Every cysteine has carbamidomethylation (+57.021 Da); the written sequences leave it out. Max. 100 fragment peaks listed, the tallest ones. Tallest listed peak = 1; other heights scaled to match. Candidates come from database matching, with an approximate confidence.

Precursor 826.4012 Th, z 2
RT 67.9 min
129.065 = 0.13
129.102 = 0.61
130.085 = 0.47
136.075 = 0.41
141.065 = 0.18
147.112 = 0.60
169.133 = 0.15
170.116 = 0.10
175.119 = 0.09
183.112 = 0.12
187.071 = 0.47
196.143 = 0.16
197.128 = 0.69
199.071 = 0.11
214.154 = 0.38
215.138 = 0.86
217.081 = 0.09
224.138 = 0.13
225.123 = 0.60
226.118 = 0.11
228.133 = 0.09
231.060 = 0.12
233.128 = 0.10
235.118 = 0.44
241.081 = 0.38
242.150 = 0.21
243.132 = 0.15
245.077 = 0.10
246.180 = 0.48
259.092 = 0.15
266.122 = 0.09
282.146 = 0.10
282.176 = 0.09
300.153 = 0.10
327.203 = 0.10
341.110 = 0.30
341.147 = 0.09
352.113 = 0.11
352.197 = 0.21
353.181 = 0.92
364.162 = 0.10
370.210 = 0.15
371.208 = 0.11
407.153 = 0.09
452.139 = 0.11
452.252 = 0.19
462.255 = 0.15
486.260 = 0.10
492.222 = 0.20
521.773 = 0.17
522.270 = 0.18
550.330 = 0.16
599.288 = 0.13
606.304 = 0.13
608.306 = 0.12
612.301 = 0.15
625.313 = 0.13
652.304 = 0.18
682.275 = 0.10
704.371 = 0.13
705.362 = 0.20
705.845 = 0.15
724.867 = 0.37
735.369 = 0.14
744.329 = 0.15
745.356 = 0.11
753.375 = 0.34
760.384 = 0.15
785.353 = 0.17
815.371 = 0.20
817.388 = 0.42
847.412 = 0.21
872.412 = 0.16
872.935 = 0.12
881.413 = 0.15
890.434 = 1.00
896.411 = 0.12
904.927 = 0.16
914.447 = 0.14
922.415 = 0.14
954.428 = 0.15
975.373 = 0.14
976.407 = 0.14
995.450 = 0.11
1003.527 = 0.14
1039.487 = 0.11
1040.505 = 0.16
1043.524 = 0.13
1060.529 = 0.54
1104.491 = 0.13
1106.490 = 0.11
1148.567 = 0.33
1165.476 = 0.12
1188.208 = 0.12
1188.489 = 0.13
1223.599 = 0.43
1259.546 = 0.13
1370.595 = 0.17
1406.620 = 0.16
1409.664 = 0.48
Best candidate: ELGEYGLHQYSEVK
Confidence: 99%
Mods: none | Chemical formula: C74H110N18O25 | Mass error: -0.7 ppm | Intensity explained: 47% | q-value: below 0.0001 | Neutral mass: 1650.788 Da | Order not shown by the fragments: E1-L2, S11-E12
Interpreted peaks:
890.434,y7
215.138,a2
129.102,y1-H2O
147.112,y1
225.123,b2-H2O
1060.529,y9
1409.664,y12
246.180,y2
130.085,y1-NH3
187.071,internal-GE
1223.599,y10
817.388,precursor-H2O^2
136.075,Y immonium
753.375,y6
522.270,y9-NH3^2
521.773,y9-H2O^2
872.412,y7-H2O
1406.620,b12
462.255,y4
744.329,b13-H2O^2
881.413,b8-H2O
243.132,b2
612.301,y10^2
735.369,y6-H2O
1003.527,y8
1043.524,y9-NH3
1259.546,b11-H2O
625.313,y5
199.071,internal-SE-H2O
300.153,b3
282.146,b3-H2O
266.122,internal-HQ
217.081,internal-SE
407.153,internal-GEYG

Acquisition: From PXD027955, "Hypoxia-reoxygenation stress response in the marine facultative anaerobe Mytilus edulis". Source organism: Mytilus edulis. Conditions of this sample: material: digestive gland mitochondria; extract: phosphoprotein enrichment; treatment: normoxic control. The protease used was trypsin. The mass spectrometer was Q Exactive.